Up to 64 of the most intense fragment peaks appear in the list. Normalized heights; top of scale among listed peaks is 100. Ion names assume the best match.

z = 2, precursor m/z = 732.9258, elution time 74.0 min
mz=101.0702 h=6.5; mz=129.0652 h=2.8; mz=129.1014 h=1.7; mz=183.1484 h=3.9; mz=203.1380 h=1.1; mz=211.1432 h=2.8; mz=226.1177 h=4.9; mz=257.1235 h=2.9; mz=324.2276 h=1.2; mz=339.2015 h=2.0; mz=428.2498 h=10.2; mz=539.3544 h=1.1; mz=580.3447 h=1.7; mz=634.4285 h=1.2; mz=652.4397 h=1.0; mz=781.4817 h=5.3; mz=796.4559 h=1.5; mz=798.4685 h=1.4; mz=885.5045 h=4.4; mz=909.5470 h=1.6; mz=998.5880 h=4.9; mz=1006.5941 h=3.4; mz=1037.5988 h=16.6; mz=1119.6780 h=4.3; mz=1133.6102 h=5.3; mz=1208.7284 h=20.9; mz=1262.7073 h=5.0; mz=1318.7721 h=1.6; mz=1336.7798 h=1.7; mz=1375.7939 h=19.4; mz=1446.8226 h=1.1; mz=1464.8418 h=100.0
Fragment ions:
y2: 203.1380
y4: 428.2498
y7: 798.4685
y8: 885.5045
y9: 998.5880
y11: 1208.7284
y12: 1336.7798
b2: 129.0652
b3: 257.1235
b6: 580.3447
b10: 1037.5988
b12: 1262.7073
b13: 1375.7939
y12-H2O: 1318.7721
a2: 101.0702
precursor: 1464.8418
PI-CO internal: 183.1484
PI internal: 211.1432
QP internal: 226.1177
PIL internal: 324.2276
QPI internal: 339.2015
PILSK internal: 539.3544
PILSKL internal: 652.4397
Interpretation: GAQPILSKLEPQIA, probability 0.99
Modifications: none; Molecular formula: C66H113N17O20; Monoisotopic mass: 1463.8348 Da; Precursor mass error: +1.5 ppm; Matched intensity: 90%; Backbone bonds with an ion: 8 of 13; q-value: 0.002; Species: Homo sapiens

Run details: This one is from Homo sapiens. No protease was added before measurement. The experiment used Orbitrap Fusion as its mass spectrometer.